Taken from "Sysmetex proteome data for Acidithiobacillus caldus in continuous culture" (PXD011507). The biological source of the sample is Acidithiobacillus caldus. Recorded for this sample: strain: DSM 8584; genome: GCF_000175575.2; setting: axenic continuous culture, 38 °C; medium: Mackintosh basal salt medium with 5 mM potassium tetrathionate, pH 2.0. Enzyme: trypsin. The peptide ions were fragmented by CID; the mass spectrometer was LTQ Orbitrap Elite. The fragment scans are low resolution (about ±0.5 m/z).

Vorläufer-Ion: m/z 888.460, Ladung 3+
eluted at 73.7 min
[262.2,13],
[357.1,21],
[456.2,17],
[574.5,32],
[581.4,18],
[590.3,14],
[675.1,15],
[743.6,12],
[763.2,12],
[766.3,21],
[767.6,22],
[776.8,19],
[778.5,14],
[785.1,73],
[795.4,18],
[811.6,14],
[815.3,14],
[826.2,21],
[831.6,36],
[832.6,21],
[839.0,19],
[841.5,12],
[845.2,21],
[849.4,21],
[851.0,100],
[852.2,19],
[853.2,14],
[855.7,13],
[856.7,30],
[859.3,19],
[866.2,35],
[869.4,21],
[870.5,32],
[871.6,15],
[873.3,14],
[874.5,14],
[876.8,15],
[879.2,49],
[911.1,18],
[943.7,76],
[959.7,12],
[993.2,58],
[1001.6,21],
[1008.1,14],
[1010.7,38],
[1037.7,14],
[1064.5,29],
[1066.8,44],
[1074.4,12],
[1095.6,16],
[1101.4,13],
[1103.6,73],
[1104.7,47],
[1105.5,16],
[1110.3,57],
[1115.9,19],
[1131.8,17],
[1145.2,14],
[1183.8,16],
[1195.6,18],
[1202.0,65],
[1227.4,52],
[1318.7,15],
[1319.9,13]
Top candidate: IPSFSFVTSEPYIGHLGIQGVGDSR
ID confidence: 0.99
Formula: C121H183N31O37
Explained intensity: 45%
Bond coverage: 15 of 24
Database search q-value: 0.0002
Protein match: Sulfide-quinone reductase (BAE27_14210, A0A1E7YUC4)
Protein's organism: Acidithiobacillus caldus
Measured neutral mass: 2662.358 Da
Order not shown by the fragments: T8-S9, P11-I13, G14-H15, L16-G17, I18-Q19, G20-V21, G22-D23, S24-R25
Fragment annotation: 262.2 = y2 | 590.3 = y6 | 831.6 = y8 | 1001.6 = y10 | 1195.6 = y12 | 785.1 = y15(2+) | 849.4 = y16(2+) | 943.7 = y18(2+) | 993.2 = y19(2+) | 1066.8 = y20(2+) | 1110.3 = y21(2+) | 1183.8 = y22(2+) | 1227.4 = y23(2+) | 851.0 = y24(3+) | 778.5 = b7 | 1095.6 = b10 | 1037.7 = b19(2+) | 1115.9 = b21(2+) | 1202.0 = b23(2+) | 832.6 = y8 13C